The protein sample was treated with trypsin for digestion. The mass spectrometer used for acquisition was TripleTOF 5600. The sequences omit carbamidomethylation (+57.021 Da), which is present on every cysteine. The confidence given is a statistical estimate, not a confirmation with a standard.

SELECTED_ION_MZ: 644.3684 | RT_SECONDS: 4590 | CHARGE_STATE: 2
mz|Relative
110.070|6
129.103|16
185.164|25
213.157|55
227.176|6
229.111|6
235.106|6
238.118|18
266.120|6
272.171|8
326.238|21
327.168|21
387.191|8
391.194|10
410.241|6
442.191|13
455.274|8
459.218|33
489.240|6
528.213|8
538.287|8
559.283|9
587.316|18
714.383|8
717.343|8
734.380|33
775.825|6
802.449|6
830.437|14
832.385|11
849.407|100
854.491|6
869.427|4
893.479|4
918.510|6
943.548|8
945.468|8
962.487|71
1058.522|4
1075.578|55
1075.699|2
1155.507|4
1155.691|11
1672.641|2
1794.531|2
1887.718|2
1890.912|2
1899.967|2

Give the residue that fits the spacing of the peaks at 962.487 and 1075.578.
The observed gap, 113.091, agrees with the residue mass of leucine or isoleucine (L/I), 113.084.

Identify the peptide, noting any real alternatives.
1) VLIIDFKPTAGN | 0.85
2) VLIIDFKPSAAN | 0.05
The evidence is split between these peptides.

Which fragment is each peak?
185.16 is a2 | 213.16 is b2 | 227.18 is int. LI | 326.24 is b3 | 327.17 is int. PTAG | 391.19 is int. DFK | 442.19 is y5-NH3 | 455.27 is b8-NH3(2+) | 459.22 is y5 | 538.29 is y10(2+) | 587.32 is y6 | 717.34 is y7-NH3 | 734.38 is y7 | 832.39 is y8-NH3 | 849.41 is y8 | 945.47 is y9-NH3 | 962.49 is y9 | 1075.58 is y10 | 1155.69 is b11

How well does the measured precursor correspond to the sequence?
Theoretical m/z 644.3690; mass error -0.9 ppm.